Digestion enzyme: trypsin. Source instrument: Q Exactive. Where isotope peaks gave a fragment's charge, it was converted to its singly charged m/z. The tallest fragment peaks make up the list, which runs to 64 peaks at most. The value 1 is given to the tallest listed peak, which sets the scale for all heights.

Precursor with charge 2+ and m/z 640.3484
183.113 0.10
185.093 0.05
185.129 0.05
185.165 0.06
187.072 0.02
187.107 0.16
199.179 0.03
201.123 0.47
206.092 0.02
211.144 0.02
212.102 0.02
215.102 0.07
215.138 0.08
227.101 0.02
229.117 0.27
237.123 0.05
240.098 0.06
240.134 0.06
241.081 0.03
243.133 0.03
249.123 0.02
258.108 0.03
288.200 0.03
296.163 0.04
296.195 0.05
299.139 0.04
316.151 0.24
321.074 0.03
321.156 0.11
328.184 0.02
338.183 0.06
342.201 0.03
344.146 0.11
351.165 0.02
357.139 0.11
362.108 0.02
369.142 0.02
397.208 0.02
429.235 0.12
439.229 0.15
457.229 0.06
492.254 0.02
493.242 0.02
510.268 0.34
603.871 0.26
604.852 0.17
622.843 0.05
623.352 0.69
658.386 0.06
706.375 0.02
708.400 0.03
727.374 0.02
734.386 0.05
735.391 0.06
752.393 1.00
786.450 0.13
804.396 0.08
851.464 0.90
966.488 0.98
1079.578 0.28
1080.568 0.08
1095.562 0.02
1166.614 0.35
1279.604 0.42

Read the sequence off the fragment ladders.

A precursor at m/z 640.3484 with charge 2+ means a neutral mass of 1278.682 Da.

With water plus a proton (19.018) as the starting point, the y ladder from the C-terminus reads:
y2 338.183: +319.165 = maybe R + Y; order not shown
y3 439.229: +101.046 = T
y4 510.268: +71.039 = A
y5 623.352: +113.084 = L/I
y6 752.393: +129.041 = E
y7 851.464: +99.071 = V
y8 966.488: +115.024 = D
y9 1079.578: +113.090 = L/I
y10 1166.614: +87.036 = S
Subtracting the last y ion from MH+: 113.08 = L/I

The b ladder begins at 1.007 (a proton) and is read from the N-terminus:
b2 201.123: +200.116 = maybe L/I + S, or T + V; order not shown
b4 429.235: +228.112 = maybe D + L/I, or E + V, or M + P; order not shown

These steps get as far as LSLDVELAT(319.165 Da), leaving the gaps open. I and L are not distinguished.

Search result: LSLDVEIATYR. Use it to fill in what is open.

- YR: calculated 319.164, observed 319.165
The peptide's calculated mass is 1278.682 Da.

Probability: 99%
Matched peaks: y6 752.393 | y8 966.488 | y7 851.464 | y5 623.352 | b2 201.123 | y10 1166.614 | y4 510.268 | y9 1079.578 | internal LD 229.117 | internal SLD 316.151 | internal DV-CO 187.107 | y3 439.229 | b4 429.235 | internal DVE 344.146 | y2-NH3 321.156 | b2-H2O 183.113 | internal EI-CO 215.138 | internal DV 215.102 | internal LDVE 457.229 | y2 338.183 | y6-H2O 734.386 | b3-H2O 296.195 | internal IA 185.129 | internal EI 243.133 | internal VEI 342.201 | y4-NH3 493.242 | y4-H2O 492.254 | internal LDV 328.184